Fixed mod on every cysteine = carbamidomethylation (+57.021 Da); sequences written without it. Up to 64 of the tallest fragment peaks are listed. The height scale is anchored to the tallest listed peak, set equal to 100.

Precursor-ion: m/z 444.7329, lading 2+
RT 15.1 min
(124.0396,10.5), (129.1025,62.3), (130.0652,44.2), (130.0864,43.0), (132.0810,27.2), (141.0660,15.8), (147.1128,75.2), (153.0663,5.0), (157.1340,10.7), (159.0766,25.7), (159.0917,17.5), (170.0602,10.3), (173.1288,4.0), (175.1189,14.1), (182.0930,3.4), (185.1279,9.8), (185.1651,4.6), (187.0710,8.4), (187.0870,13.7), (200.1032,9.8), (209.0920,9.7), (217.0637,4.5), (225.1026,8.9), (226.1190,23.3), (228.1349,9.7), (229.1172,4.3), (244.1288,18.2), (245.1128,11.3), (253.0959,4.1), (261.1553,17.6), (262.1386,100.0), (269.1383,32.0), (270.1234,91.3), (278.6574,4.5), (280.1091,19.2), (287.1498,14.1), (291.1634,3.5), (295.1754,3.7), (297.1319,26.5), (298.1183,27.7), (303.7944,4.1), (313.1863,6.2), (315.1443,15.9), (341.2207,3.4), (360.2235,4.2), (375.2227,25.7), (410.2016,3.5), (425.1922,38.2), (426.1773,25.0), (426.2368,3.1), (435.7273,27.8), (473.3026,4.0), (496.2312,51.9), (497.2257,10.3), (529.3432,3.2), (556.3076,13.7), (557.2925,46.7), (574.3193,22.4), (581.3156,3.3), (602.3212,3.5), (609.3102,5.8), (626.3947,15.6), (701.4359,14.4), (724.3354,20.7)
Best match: QWQAIDK, probability 90%
Modifications: none
Chemical formula: C40H61N11O12
Theoretical neutral mass: 887.4501 Da
Explained intensity: 60%
From protein: Sulfite reductase [NADPH] hemoprotein beta-component (cysI, Q8X7U2)
Species: Escherichia coli
Stretches of unproven order: Q1-W2, Q3-A4
Labelled peaks: 129.1025 is y1-H2O+, 130.0864 is y1-NH3+, 147.1128 is y1+, 157.1340 is internal AI-CO, 159.0917 is immonium W, 185.1279 is internal AI, 200.1032 is internal QA, 229.1172 is internal ID, 244.1288 is y2-H2O+, 245.1128 is y2-NH3+, 262.1386 is y2+, 278.6574 is y5-H2O++, 287.1498 is a2+, 297.1319 is b2-H2O+, 298.1183 is b2-NH3+, 313.1863 is internal QAI, 315.1443 is b2+, 375.2227 is y3+, 425.1922 is b3-H2O+, 426.1773 is b3-NH3+, 435.7273 is parent-H2O++, 496.2312 is b4-H2O+, 556.3076 is y5-H2O+, 557.2925 is y5-NH3+, 574.3193 is y5+, 609.3102 is b5-H2O+, 724.3354 is b6-H2O+

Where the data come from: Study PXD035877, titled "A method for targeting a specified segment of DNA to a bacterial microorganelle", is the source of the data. In terms of species, the sample is from Escherichia coli. Strep-Tactin XT affinity-purified microcompartments separated by SDS-PAGE; ~5 mm gel bands reduced, alkylated, trypsin digested; nano C18 LC with NanoMate electrospray, Bruker solariX XR FT-ICR, HCD MS/MS, Sequest HT search. Recorded for this sample: strain: JW0336 (Keio collection, lacI deletion); material: affinity-purified Pdu microcompartments; treatment: L-arabinose induction; dose: 0.4% L-arabinose; time: 1 h induction; medium: M9 minimal medium with 0.2% glucose; extract: SDS-PAGE gel band tryptic digest; method: nanoLC C18, solariX XR FT-ICR, HCD MS/MS. Proteins were cut into peptides with trypsin. The experiment used HCD for fragmentation.